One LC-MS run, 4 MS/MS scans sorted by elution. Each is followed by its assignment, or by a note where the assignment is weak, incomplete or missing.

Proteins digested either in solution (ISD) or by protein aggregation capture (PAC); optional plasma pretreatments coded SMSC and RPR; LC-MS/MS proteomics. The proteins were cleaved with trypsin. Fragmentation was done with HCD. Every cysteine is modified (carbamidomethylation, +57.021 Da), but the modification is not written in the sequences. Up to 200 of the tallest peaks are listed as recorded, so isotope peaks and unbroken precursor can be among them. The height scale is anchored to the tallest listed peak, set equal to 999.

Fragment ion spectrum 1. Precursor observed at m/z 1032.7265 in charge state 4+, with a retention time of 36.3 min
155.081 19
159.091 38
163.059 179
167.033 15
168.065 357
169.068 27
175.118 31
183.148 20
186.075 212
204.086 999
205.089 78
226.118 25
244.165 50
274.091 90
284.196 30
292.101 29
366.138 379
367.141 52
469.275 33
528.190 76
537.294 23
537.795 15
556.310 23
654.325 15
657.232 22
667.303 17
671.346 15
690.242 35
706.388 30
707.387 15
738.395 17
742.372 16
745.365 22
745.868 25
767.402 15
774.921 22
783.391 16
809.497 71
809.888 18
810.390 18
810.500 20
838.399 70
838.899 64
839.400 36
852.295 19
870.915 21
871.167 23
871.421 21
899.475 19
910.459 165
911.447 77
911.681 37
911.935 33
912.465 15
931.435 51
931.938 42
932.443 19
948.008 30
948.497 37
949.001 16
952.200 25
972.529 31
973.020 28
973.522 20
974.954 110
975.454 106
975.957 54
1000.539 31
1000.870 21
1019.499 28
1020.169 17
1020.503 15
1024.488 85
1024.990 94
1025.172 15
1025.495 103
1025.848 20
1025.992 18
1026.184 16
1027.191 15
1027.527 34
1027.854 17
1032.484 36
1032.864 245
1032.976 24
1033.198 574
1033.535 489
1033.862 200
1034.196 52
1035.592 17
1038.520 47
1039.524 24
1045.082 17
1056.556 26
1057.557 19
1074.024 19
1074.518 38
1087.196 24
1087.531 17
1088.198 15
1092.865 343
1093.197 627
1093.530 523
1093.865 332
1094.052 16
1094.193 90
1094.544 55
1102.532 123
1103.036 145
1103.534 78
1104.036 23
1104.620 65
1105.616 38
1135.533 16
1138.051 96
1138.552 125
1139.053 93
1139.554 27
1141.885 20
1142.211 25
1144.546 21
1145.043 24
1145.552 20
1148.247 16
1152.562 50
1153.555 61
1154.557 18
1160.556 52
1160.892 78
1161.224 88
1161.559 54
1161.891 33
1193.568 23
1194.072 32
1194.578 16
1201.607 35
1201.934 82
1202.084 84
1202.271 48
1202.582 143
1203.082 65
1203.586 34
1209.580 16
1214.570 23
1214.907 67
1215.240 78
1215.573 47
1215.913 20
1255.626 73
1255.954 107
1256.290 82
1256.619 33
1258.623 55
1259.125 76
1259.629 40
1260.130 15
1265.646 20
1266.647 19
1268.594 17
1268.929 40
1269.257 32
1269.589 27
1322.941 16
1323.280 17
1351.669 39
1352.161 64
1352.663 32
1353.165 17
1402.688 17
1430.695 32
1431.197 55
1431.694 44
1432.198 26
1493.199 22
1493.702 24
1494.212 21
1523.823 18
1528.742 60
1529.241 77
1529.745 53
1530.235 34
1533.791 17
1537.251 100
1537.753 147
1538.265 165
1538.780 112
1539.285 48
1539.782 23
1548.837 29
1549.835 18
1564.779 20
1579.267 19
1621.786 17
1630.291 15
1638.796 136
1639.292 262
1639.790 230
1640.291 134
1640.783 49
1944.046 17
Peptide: VNGTWLQAGVVSWGEGCAQPNRPGIYTR, glycosylated (about 1054 Da of glycan, composition uncertain) [very likely]
Precursor neutral mass: 4126.877 Da
Interpreted peaks: 155.081 is int. PG, 159.091 is Imm-W, 168.065 is oxonium HexNAc-2H2O, 169.068 is oxonium HexNAc-2H2O M+1, 175.118 is y1, 186.075 is oxonium HexNAc-H2O, 204.086 is oxonium HexNAc, 205.089 is oxonium HexNAc M+1, 226.118 is int. QP, 366.138 is oxonium HexHexNAc, 367.141 is oxonium HexHexNAc M+1, 528.190 is oxonium Hex2HexNAc, 537.294 is y9^2, 537.795 is y9^2 M+1, 654.325 is b6-NH3, 706.388 is y6, 707.387 is y6 M+1, 745.365 is y13^2, 745.868 is y13^2 M+1, 809.888 is y14^2, 810.390 is y14^2 M+1, 838.399 is y15^2, 838.899 is y15^2 M+1, 839.400 is y15^2 M+2, 931.435 is y16^2, 931.938 is y16^2 M+1, 932.443 is y16^2 M+2, 974.954 is y17^2, 975.454 is y17^2 M+1, 975.957 is y17^2 M+2, 1024.488 is y18^2, 1024.990 is y18^2 M+1, 1025.172 is Y0^3, 1025.495 is y18^2 M+2, 1025.992 is y18^2 M+3, 1056.556 is y9-NH3, 1057.557 is y9-NH3 M+1, 1074.024 is y19^2, 1074.518 is y19^2 M+1, 1092.865 is Y1^3, 1093.197 is Y1^3 M+1, 1093.530 is Y1^3 M+2, 1093.865 is Y1^3 M+3, 1102.532 is y20^2, 1103.036 is y20^2 M+1, 1103.534 is y20^2 M+2, 1104.036 is y20^2 M+3, 1138.051 is y21^2, 1138.552 is y21^2 M+1, 1139.053 is y21^2 M+2, 1139.554 is y21^2 M+3, 1160.556 is Y2^3, 1160.892 is Y2^3 M+1, 1161.224 is Y2^3 M+2, 1161.559 is Y2^3 M+3, 1193.568 is y22-NH3^2, 1194.072 is y22-NH3^2 M+1, 1194.578 is y22-NH3^2 M+2, 1202.084 is y22^2, 1202.582 is y22^2 M+1, 1203.082 is y22^2 M+2, 1203.586 is y22^2 M+3, 1214.570 is Y3^3, 1214.907 is Y3^3 M+1, 1215.240 is Y3^3 M+2, 1215.573 is Y3^3 M+3, 1258.623 is y23^2, 1259.125 is y23^2 M+1, 1259.629 is y23^2 M+2, 1260.130 is y23^2 M+3, 1268.594 is Y4^3, 1268.929 is Y4^3 M+1, 1269.257 is Y4^3 M+2, 1269.589 is Y4^3 M+3, 1351.669 is y24^2, 1352.161 is y24^2 M+1, 1352.663 is y24^2 M+2, 1353.165 is y24^2 M+3, 1430.695 is y26^2, 1431.197 is y26^2 M+1, 1431.694 is y26^2 M+2, 1432.198 is y26^2 M+3, 1537.251 is Y0^2, 1537.753 is Y0^2 M+1, 1538.265 is Y0^2 M+2, 1638.796 is Y1^2, 1639.292 is Y1^2 M+1, 1639.790 is Y1^2 M+2, 1640.291 is Y1^2 M+3

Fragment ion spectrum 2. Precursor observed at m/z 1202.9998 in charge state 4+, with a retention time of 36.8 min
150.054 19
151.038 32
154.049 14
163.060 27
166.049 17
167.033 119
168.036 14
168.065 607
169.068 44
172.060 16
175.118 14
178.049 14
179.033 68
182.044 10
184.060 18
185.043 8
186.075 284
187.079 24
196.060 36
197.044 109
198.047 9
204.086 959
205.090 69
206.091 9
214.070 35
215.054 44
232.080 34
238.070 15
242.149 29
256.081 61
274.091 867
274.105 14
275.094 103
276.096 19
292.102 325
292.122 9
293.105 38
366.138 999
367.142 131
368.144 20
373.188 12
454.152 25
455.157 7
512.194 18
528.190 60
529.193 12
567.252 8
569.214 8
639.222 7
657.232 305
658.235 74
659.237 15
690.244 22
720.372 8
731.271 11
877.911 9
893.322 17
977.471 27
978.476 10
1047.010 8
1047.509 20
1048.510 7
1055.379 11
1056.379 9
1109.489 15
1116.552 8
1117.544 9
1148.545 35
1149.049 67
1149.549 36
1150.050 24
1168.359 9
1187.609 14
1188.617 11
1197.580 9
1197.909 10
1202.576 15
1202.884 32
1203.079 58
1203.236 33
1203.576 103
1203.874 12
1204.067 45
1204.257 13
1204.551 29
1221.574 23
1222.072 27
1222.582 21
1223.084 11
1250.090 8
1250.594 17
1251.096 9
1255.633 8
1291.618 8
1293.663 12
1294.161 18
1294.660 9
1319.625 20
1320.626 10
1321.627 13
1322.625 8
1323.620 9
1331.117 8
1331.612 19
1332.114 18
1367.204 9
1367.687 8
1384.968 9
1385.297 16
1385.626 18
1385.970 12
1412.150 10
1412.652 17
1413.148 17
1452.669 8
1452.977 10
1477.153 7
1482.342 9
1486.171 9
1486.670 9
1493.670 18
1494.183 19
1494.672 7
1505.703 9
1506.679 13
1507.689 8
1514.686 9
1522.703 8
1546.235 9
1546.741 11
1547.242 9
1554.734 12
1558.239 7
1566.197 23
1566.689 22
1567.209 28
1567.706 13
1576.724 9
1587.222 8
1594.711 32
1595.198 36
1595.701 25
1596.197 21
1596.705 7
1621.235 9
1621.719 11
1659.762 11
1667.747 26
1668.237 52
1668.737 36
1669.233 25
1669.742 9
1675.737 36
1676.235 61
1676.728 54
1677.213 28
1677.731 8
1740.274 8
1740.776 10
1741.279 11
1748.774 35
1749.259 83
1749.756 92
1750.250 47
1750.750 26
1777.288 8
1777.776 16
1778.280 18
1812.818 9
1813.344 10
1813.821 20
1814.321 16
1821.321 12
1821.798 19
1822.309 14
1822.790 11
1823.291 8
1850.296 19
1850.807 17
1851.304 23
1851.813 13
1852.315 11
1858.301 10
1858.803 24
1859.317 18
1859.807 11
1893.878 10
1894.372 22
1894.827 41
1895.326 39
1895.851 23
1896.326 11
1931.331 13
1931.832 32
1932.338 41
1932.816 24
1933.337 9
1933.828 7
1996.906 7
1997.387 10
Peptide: IQMLSFAGEPLPQN[Glycan:HexNAc5Hex6Fuc1NeuAc2]SSM[Oxidation]AR [very likely]
Mods: an N-glycan of composition HexNAc5Hex6Fuc1NeuAc2 on N14 and oxidation on M17; Precursor neutral mass: 4807.970 Da
Interpreted peaks: 168.065 is oxonium HexNAc-2H2O, 169.068 is oxonium HexNAc-2H2O M+1, 175.118 is y1, 186.075 is oxonium HexNAc-H2O, 187.079 is oxonium HexNAc-H2O M+1, 204.086 is oxonium HexNAc, 205.090 is oxonium HexNAc M+1, 206.091 is oxonium HexNAc M+2, 242.149 is b2, 274.091 is oxonium NeuAc-H2O, 275.094 is oxonium NeuAc-H2O M+1, 276.096 is oxonium NeuAc-H2O M+2, 292.102 is oxonium NeuAc, 293.105 is oxonium NeuAc M+1, 366.138 is oxonium HexHexNAc, 367.142 is oxonium HexHexNAc M+1, 368.144 is oxonium HexHexNAc M+2, 373.188 is b3, 512.194 is oxonium HexHexNAcFuc, 528.190 is oxonium Hex2HexNAc, 529.193 is oxonium Hex2HexNAc M+1, 657.232 is oxonium HexHexNAcNeuAc, 658.235 is oxonium HexHexNAcNeuAc M+1, 659.237 is oxonium HexHexNAcNeuAc M+2, 977.471 is b9, 978.476 is b9 M+1, 1148.545 is Y1^2, 1149.049 is Y1^2 M+1, 1149.549 is Y1^2 M+2, 1150.050 is Y1^2 M+3, 1187.609 is b11, 1188.617 is b11 M+1, 1221.574 is Y1+Fuc^2, 1222.072 is Y1+Fuc^2 M+1, 1222.582 is Y1+Fuc^2 M+2, 1223.084 is Y1+Fuc^2 M+3

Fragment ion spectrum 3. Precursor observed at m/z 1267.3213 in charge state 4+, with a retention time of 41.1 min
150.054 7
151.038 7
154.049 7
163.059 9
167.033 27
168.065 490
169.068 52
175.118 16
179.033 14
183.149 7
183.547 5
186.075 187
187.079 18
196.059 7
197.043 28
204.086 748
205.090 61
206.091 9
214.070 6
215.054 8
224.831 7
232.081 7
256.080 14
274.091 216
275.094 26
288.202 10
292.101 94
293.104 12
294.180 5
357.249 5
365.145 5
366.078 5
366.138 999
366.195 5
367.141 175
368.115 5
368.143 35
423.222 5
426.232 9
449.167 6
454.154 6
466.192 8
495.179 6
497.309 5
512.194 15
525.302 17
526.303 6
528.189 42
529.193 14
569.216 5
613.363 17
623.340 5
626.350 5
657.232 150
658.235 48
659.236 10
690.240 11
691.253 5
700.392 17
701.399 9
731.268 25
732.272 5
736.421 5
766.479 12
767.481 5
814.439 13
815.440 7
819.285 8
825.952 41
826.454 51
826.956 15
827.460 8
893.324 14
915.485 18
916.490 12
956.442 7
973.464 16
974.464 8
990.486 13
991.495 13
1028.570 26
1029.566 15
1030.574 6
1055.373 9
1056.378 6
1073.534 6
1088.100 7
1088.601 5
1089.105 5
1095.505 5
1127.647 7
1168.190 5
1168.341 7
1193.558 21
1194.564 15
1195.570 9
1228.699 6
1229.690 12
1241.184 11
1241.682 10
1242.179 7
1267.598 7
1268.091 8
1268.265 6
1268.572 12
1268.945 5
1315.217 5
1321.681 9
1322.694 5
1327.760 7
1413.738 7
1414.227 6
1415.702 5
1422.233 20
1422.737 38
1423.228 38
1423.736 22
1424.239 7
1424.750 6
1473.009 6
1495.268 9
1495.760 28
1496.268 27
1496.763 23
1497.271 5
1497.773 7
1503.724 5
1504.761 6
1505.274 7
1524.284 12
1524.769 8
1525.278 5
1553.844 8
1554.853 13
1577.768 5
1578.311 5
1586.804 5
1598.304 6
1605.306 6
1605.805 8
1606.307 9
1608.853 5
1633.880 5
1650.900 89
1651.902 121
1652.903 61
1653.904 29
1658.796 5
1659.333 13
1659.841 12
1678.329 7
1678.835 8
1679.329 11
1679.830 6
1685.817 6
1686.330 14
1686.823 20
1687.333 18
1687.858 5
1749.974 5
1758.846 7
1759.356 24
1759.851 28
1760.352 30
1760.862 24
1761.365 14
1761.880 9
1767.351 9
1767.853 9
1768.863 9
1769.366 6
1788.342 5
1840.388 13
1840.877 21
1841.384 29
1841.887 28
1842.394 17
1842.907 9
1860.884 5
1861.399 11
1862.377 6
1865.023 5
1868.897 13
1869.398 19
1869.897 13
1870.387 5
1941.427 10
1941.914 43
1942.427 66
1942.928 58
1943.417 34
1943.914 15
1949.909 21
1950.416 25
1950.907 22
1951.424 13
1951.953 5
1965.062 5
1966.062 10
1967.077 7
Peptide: unidentified
Precursor neutral mass: 5065.256 Da

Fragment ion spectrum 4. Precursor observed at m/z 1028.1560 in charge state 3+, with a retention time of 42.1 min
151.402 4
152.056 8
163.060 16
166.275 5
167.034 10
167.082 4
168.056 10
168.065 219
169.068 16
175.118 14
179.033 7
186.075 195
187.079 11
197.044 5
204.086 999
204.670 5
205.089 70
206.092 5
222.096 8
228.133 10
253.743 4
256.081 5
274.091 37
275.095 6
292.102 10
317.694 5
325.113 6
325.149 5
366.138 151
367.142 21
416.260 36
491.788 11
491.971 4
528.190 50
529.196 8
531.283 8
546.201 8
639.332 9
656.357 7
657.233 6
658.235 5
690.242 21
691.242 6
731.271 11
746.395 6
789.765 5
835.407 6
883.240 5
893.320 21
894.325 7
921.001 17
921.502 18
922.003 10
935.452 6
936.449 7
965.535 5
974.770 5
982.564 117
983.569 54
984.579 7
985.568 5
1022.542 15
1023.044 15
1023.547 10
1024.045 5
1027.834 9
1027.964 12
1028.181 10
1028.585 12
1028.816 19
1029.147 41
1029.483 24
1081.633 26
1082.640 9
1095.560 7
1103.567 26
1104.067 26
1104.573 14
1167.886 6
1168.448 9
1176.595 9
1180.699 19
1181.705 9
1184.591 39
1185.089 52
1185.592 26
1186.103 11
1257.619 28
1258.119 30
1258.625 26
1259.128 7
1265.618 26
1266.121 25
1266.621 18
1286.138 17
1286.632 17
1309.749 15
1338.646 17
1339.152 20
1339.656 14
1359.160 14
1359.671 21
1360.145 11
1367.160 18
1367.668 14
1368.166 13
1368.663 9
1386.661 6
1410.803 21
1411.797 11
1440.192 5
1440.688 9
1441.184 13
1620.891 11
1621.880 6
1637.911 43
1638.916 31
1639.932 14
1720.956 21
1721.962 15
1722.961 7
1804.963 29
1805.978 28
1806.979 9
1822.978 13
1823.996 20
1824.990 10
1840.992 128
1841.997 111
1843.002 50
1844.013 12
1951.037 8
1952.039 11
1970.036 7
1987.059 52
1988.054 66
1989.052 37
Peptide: NLTEVVPQLLDQLR with an N-glycan of about 1445 Da, composition not settled [very likely]
Precursor neutral mass: 3081.446 Da
Interpreted peaks: 168.065 is oxonium HexNAc-2H2O, 169.068 is oxonium HexNAc-2H2O M+1, 175.118 is y1, 186.075 is oxonium HexNAc-H2O, 187.079 is oxonium HexNAc-H2O M+1, 204.086 is oxonium HexNAc, 205.089 is oxonium HexNAc M+1, 206.092 is oxonium HexNAc M+2, 228.133 is b2, 366.138 is oxonium HexHexNAc, 367.142 is oxonium HexHexNAc M+1, 416.260 is y3, 491.788 is y8^2, 528.190 is oxonium Hex2HexNAc, 529.196 is oxonium Hex2HexNAc M+1, 921.001 is Y1^2, 921.502 is Y1^2 M+1, 922.003 is Y1^2 M+2, 982.564 is y8, 983.569 is y8 M+1, 984.579 is y8 M+2, 1022.542 is Y2^2, 1023.044 is Y2^2 M+1, 1023.547 is Y2^2 M+2, 1024.045 is Y2^2 M+3, 1081.633 is y9, 1082.640 is y9 M+1, 1103.567 is Y3^2, 1104.067 is Y3^2 M+1, 1104.573 is Y3^2 M+2, 1180.699 is y10, 1181.705 is y10 M+1, 1184.591 is Y4^2, 1185.089 is Y4^2 M+1, 1185.592 is Y4^2 M+2, 1186.103 is Y4^2 M+3, 1265.618 is Y5^2, 1266.121 is Y5^2 M+1, 1266.621 is Y5^2 M+2, 1309.749 is y11, 1637.911 is Y0, 1638.916 is Y0 M+1, 1639.932 is Y0 M+2, 1840.992 is Y1, 1841.997 is Y1 M+1, 1843.002 is Y1 M+2, 1844.013 is Y1 M+3, 1987.059 is Y1+Fuc, 1988.054 is Y1+Fuc M+1, 1989.052 is Y1+Fuc M+2